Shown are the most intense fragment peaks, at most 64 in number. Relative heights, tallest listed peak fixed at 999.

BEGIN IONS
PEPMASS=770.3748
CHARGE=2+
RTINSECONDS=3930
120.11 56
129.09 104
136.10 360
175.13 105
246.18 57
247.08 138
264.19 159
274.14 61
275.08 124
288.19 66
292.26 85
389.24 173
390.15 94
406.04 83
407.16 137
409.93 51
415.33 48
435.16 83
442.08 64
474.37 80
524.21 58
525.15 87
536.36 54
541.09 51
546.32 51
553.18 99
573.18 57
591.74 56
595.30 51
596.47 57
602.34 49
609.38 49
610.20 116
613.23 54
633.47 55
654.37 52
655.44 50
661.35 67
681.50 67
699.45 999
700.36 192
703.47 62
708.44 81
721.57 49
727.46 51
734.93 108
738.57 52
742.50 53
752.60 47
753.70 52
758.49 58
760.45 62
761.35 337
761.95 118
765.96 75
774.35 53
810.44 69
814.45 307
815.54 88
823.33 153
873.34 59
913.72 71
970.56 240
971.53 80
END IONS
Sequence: QYDYGVDPQSVLR, confident, 99%
Monoisotopic mass: 1538.7365 Da
Matched intensity: 60%
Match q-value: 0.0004
Measured neutral mass: 1538.735 Da
What each peak is:
Y immonium	136.10
y1	175.13
a2	264.19
b2-H2O	274.14
b2-NH3	275.08
y2	288.19
b2	292.26
b3-H2O	389.24
b3	407.16
y4	474.37
b4-NH3	553.18
y5	602.34
b5-H2O	609.38
b5-NH3	610.20
y6-H2O	681.50
y6	699.45
y6 iso1	700.36
prec-H2O^2	761.35
y7	814.45
y7 iso1	815.54
b7-H2O	823.33
y9	970.56
y9 iso1	971.53

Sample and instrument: Organisms in this study: Rhizobium sp. Leaf68 and Sphingomonas sp. Leaf257. Proteins were digested with trypsin. The mass spectrometer used was Orbitrap Fusion, with HCD as the fragmentation method. Fragments were measured at unit resolution, so match them within 0.5 m/z.